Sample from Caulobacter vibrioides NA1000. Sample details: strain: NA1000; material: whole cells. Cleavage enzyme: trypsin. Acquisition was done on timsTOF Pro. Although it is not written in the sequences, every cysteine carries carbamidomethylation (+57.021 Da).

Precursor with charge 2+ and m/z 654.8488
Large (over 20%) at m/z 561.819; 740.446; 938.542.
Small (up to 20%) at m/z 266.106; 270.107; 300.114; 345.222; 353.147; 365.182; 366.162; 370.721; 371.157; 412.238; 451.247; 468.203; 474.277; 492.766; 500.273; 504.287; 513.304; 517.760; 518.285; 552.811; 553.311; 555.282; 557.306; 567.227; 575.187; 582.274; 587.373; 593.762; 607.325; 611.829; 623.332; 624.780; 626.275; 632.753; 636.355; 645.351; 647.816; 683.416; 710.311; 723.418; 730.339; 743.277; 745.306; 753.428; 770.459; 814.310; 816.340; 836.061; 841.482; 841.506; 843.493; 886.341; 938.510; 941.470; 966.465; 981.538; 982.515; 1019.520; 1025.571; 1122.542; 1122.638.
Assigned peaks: y3 345.222, y6 683.416, y7 740.446, y7^2 370.721, y8 841.482, y9 938.542, y10 1025.571, y11 1122.638, y11^2 561.819, b4 371.157, b5 468.203, b7 626.275, y7-NH3 723.418, y8-H2O^2 412.238, y10-H2O^2 504.287, y11-H2O^2 552.811, y11-NH3^2 553.311, b4-H2O 353.147
First choice: ADPSPTGPLQGLR - 99%
Formula: C56H93N17O19 | Calculated mass: 1307.6834 Da | Precursor error: -0.2 ppm | Share of listed intensity explained: 66% | Neutral mass: 1307.683 Da